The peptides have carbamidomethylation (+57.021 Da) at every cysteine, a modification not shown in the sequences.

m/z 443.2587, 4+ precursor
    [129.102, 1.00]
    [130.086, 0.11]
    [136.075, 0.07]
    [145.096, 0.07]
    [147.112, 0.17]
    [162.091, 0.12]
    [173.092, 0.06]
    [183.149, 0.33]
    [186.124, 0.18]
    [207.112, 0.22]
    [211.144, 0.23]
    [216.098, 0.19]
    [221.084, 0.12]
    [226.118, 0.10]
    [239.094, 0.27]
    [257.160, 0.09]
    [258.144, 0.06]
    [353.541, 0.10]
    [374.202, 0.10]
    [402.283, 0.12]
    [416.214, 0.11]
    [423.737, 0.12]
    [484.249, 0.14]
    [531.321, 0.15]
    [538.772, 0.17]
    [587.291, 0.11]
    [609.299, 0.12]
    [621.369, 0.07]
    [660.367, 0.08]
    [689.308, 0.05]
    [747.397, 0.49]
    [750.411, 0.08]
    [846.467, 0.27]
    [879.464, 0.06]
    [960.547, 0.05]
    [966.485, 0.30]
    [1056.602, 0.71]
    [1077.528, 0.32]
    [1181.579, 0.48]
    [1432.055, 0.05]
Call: DKTAIGKPLVSEEVRK (99%)
Modifications: none
Monoisotopic mass: 1769.0047 Da
Error: +0.6 ppm
Matched intensity: 49%
Matched peaks: 129.102 [y1-H2O], 130.086 [y1-NH3], 147.112 [y1], 173.092 [b3(2+)], 226.118 [b2-H2O], 257.160 [y4-H2O(2+)], 374.202 [y6(2+)], 402.283 [y3], 416.214 [b4], 423.737 [y7(2+)], 531.321 [y4], 621.369 [y11(2+)], 660.367 [y5], 747.397 [y6], 846.467 [y7], 1056.602 [y9]

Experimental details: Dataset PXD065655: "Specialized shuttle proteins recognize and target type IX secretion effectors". Source species: Flavobacterium johnsoniae. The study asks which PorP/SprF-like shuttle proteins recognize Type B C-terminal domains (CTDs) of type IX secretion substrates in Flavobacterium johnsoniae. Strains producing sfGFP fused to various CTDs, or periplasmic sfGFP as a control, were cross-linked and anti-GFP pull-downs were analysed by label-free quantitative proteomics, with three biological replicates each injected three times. The protease used was trypsin. MS/MS acquired on Q Exactive Plus. Fragments with a clear isotope pattern were recalculated as singly charged ions.